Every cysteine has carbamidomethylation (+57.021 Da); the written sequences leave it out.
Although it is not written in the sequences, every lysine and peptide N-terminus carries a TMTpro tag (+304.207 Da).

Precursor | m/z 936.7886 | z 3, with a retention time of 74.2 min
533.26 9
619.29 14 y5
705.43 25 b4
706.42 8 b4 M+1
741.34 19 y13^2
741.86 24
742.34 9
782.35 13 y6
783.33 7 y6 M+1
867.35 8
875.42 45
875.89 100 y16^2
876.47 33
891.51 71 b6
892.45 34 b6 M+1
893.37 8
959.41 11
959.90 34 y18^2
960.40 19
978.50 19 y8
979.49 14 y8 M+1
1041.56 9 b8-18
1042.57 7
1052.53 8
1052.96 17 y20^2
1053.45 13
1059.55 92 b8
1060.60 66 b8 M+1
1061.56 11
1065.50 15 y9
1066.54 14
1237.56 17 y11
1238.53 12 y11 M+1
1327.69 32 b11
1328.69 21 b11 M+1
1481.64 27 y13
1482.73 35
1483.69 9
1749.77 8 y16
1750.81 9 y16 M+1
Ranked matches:
1. LTADGEPAPGNPFGDSPVYSYGHR (prob. 0.90)
Formula: C119[13C]7H183N31[15N]2O40; Monoisotopic mass: 2807.3476 Da; Explained intensity: 72%; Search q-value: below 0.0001; Source protein: Glucose/Sorbosone dehydrogenase domain-containing protein (KY5_5667c, A0A291QGX3); Precursor neutral mass: 2807.344 Da; Residues the ladder does not order: L1-D4, G5-E6, P7-A8, P9-N11, P12-F13, G14-D15, P17-V18, S20-R24

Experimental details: The origin of the sample is Streptomyces formicae. Sample conditions: material: whole-cell biomass; medium: SFM agar; time: 5 days growth. Peptides were produced with trypsin as the protease. Note that the data were acquired on Orbitrap Eclipse with CID fragmentation. MS2 resolution: low (0.5 m/z tolerance).